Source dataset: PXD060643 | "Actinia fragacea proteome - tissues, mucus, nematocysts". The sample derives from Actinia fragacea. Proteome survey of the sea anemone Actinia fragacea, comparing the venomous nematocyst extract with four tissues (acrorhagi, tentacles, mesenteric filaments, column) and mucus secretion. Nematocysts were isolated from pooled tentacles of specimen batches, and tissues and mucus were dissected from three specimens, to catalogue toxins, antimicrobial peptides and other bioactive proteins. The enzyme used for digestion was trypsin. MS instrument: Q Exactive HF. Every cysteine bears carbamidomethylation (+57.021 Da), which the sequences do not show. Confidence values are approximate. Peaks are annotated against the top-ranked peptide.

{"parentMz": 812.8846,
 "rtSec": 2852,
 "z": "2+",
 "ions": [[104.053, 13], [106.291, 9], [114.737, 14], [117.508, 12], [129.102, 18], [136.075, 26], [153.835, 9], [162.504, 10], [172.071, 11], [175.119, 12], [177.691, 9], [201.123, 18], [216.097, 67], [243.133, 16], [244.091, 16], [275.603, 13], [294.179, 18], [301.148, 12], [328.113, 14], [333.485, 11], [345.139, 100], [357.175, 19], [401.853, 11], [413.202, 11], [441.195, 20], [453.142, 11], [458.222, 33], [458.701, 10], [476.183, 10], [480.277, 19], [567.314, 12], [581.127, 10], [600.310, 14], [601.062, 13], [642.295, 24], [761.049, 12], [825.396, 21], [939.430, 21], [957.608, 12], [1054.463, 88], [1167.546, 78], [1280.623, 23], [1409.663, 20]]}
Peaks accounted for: 294.179: y2 +FK, 480.277: y4 +SV, 567.314: y5 +S, 825.396: y7 +EE, 413.202: y7^2+, 939.430: y8 +N, 1054.463: y9 +D, 1167.546: y10 +I, 1280.623: y11 +L, 1409.663: y12 +E, 216.097: b2 +TN, 345.139: b3 +E, 458.222: b4 +L, 129.102: y1-H2O, 328.113: b3-NH3, 441.195: b4-NH3, 243.133: internal-EL, 244.091: internal-NE, 357.175: internal-NEL
Top hit: TNELIDNEESSVFK (90%)
Modified residues: none | Molecular formula: C69H109N17O28 | Calculated mass: 1623.7628 Da | Precursor mass error: -5.0 ppm | Protein: Uncharacterized protein LOC116296024 (LOC116296024, A0A6P8I4L3) | Order not fixed by the main ion series: T1-N2, S11-V12, F13-K14